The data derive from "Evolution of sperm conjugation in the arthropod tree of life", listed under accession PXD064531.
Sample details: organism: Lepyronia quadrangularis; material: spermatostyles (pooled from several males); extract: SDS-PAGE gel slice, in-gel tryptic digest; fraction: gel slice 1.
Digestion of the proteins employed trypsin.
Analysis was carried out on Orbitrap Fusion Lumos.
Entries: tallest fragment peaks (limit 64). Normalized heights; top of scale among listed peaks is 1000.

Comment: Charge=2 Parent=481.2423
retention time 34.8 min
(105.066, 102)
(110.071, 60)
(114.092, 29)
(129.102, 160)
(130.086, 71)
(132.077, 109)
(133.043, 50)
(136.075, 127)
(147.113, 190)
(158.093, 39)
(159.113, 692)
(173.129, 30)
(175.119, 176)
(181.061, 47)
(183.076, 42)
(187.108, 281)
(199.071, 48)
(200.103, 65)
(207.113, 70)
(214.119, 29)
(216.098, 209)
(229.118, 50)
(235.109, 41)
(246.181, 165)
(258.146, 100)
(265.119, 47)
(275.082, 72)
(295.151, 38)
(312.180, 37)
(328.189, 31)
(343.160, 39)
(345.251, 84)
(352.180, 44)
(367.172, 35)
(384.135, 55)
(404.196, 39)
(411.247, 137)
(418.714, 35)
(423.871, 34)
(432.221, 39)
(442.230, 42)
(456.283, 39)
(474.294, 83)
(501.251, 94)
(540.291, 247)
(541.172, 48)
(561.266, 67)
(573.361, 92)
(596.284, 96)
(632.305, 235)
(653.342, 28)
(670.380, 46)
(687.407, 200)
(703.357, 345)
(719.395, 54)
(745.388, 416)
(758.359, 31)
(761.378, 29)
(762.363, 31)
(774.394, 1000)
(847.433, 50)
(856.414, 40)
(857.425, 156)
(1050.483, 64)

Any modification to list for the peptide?
Yes, the peptide has carbamidomethylation on C2.

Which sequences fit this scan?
{"NC(+57.02)NVEVVK": 0.99}

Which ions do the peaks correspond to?
y1 147.113
y2 246.181
y3 345.251
y4 474.294
y5 573.361
y6 687.407
y7 847.433
b2 275.082
y1-H2O 129.102
y1-NH3 130.086
y4-H2O 456.283
y6-NH3 670.380
Imm-C(cam) 133.043